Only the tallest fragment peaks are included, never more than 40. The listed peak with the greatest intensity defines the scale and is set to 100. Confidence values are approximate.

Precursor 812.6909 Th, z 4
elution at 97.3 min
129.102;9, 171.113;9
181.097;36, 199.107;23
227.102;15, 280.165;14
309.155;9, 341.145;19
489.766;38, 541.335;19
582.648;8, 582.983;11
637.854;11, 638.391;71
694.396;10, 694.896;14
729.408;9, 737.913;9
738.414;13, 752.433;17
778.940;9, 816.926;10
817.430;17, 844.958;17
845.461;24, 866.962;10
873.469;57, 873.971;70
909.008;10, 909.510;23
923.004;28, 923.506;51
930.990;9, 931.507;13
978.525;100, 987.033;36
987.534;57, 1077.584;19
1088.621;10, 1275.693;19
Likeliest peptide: IPLDVSVRAHWLSVDGVQPTVPENPPPLSK 90%
Modified residues: none | Mass error: -1.7 ppm | Share of listed intensity explained: 88% | Cleavages seen: 13 of 29 | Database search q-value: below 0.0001 | Source protein: Transcription initiation factor TFIID subunit 6 (LOC113492730, A0A7E5VCY3) | Taxon: Trichoplusia ni | Neutral mass: 3246.734 Da | Order not fixed by the main ion series: I1-H10, V14-D15, P19-T20, P22-E23, P26-K30
Ion assignments: y(1)-H2O = 129.10; internal PT-CO = 171.11; internal PT-H2O = 181.10; internal PT = 199.11; internal PE = 227.10; internal NPP = 309.16; internal PEN = 341.15; y(9)^2 = 489.77; y(5) = 541.34; b(16)^3 = 582.65; b(16)^3 iso1 = 582.98; b(11)^2 = 637.85; y(6) = 638.39; b(12)^2 = 694.40; b(12)^2 iso1 = 694.90; b(13)^2 = 737.91; b(13)^2 iso1 = 738.41; y(7) = 752.43; b(15)^2 = 844.96; b(15)^2 iso1 = 845.46; b(16)^2 = 873.47; b(16)^2 iso1 = 873.97; b(17)^2 = 923.00; b(17)^2 iso1 = 923.51; y(18)^2 = 930.99; y(9) = 978.53; b(18)^2 = 987.03; y(19)^2 = 987.53; y(10) = 1077.58; b(10) = 1088.62; y(12) = 1275.69

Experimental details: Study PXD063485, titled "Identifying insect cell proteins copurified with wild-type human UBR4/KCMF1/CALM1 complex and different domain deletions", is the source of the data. Source organism: Trichoplusia ni. Sample conditions: strain: High Five cells; material: purified recombinant human UBR4/KCMF1/CALM1 complex with copurified insect proteins; extract: HisTrap affinity and size-exclusion purification. Digest: trypsin. The measurements used Orbitrap Exploris 480 as the mass spectrometer and HCD for fragmentation.